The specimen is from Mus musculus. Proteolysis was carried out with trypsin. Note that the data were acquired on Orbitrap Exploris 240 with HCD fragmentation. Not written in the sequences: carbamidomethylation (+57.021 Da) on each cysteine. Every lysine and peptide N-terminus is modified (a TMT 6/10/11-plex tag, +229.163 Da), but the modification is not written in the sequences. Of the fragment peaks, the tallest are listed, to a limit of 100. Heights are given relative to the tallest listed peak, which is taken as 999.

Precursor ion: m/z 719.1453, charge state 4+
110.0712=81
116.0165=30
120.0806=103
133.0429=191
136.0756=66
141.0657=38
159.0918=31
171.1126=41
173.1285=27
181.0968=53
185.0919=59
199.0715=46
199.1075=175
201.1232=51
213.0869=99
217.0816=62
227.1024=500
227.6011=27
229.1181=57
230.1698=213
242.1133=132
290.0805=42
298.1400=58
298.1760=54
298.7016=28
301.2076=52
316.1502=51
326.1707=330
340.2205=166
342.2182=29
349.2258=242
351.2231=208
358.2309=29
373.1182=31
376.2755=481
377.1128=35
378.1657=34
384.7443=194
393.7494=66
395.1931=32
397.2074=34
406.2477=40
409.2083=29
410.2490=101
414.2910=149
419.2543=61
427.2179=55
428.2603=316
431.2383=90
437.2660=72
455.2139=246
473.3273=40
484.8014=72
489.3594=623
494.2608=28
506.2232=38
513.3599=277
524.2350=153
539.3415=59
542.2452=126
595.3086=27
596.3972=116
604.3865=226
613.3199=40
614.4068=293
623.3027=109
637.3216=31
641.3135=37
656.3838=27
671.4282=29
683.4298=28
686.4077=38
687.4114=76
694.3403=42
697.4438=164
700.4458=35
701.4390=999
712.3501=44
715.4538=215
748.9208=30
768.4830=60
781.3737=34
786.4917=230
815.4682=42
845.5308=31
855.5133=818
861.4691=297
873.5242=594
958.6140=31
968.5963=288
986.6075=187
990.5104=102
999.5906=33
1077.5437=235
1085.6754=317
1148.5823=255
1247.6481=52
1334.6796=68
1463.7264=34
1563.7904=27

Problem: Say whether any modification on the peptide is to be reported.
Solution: Nope.

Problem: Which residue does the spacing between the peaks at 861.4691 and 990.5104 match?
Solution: The gap is 129.0413, which matches glutamate (E), residue mass 129.0426.

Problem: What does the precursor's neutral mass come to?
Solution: 2872.552 Da, which is the difference m/z − 1.00728 multiplied by 4.

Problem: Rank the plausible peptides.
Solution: AIVTTASLVPEVESVASECPDLK
Chance of being right: 0.99

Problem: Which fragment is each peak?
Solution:
* 133.0429 = C(cam) immonium
* 171.1126 = internal VA
* 173.1285 = internal VT-CO
* 185.0919 = internal PD-CO
* 199.0715 = internal ES-H2O
* 199.1075 = internal PE-CO
* 201.1232 = internal VT
* 213.0869 = internal PD
* 217.0816 = internal ES
* 227.1024 = internal PE
* 229.1181 = internal EV
* 230.1698 = whole tag
* 290.0805 = internal EC
* 298.1400 = internal VES-H2O
* 301.2076 = b1
* 316.1502 = internal VES
* 326.1707 = internal VPE
* 342.2182 = y4-H2O^2
* 351.2231 = y4^2
* 373.1182 = internal CPD
* 376.2755 = y1
* 377.1128 = internal SEC
* 414.2910 = b2
* 431.2383 = y5^2
* 455.2139 = internal PEVE
* 489.3594 = y2
* 513.3599 = b3
* 542.2452 = internal PEVES
* 596.3972 = b4-H2O
* 604.3865 = y3
* 614.4068 = b4
* 641.3135 = internal PEVESV
* 683.4298 = y4-H2O
* 697.4438 = b5-H2O
* 701.4390 = y4
* 715.4538 = b5
* 768.4830 = b6-H2O
* 786.4917 = b6
* 845.5308 = a7
* 855.5133 = b7-H2O
* 861.4691 = y5
* 873.5242 = b7
* 958.6140 = a8
* 968.5963 = b8-H2O
* 986.6075 = b8
* 990.5104 = y6
* 1077.5437 = y7
* 1085.6754 = b9
* 1148.5823 = y8
* 1247.6481 = y9
* 1334.6796 = y10
* 1463.7264 = y11

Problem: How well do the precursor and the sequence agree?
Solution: m/z calculated: 719.1450. Resulting error: +0.4 ppm.

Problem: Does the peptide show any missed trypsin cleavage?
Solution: No missed sites.

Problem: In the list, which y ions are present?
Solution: y1, y2, y3, y4, y5, y6, y7, y8, y9, y10 and y11.